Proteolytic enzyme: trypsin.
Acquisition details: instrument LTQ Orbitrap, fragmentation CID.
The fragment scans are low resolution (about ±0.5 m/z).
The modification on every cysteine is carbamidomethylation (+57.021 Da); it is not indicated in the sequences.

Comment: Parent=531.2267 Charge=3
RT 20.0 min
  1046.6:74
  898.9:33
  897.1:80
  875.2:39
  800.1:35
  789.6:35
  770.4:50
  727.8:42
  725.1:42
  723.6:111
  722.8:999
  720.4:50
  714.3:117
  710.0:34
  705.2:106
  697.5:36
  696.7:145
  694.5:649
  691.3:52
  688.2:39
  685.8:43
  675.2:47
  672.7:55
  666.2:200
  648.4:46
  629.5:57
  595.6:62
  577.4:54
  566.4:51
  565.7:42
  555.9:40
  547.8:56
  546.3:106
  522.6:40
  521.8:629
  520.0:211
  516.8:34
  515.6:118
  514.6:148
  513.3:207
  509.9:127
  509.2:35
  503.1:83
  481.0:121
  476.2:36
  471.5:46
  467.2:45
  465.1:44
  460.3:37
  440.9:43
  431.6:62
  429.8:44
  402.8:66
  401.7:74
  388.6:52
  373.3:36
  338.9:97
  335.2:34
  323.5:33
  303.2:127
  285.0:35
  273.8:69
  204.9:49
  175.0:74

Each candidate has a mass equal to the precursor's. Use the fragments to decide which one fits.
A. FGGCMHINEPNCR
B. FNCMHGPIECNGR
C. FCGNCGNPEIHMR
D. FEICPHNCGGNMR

A, FGGCMHINEPNCR. Matched b and y fragment ions: 14 for A, 4 for B, 5 for C and 5 for D.

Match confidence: 99%
Peak identities: {"722.8": "y(12)++", "694.5": "y(11)++", "520.0": "y(8)++", "666.2": "y(10)++", "514.6": "b(9)-H2O++", "714.3": "y(12)-NH3++ or y(12)-H2O++", "546.3": "y(4)", "175.0": "y(1)", "1046.6": "b(9)", "629.5": "b(11)++", "675.2": "y(5)", "335.2": "y(2)"}